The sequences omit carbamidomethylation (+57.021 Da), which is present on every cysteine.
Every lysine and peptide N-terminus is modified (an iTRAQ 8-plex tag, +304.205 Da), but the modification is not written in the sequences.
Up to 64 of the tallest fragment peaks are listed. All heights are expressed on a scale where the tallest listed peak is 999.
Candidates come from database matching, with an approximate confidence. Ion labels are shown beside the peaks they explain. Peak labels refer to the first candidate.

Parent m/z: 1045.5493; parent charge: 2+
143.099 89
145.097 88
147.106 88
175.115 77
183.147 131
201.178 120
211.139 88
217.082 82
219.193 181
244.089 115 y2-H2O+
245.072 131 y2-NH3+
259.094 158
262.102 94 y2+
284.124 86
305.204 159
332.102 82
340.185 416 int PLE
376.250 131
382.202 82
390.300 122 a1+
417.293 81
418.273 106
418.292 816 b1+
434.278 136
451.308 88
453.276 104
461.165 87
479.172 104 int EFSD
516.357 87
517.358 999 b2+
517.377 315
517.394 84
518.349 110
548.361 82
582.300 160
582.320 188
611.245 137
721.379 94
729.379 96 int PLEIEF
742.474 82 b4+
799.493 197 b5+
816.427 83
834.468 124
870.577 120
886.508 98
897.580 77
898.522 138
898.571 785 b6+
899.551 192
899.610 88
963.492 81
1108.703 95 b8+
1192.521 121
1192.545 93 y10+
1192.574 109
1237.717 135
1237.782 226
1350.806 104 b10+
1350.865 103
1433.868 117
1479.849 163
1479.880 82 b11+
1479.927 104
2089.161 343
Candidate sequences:
#1 IVPQGVPLEIEFSDEN: near certain, 99%
Error: -2.2 ppm | Intensity explained: 42% | Cleavages seen: 9 of 15 | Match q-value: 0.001 | Taxon: Arachis hypogaea | Precursor neutral mass: 2089.084 Da | Specificity: one end was not made by the enzyme

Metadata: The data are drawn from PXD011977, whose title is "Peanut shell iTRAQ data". Species: Arachis hypogaea. Sample details: run type: fraction series; material: shell; extract: high-pH reversed-phase peptide fraction; itraq channels: mixed treatment conditions. Digestion: trypsin. Run on TripleTOF 5600.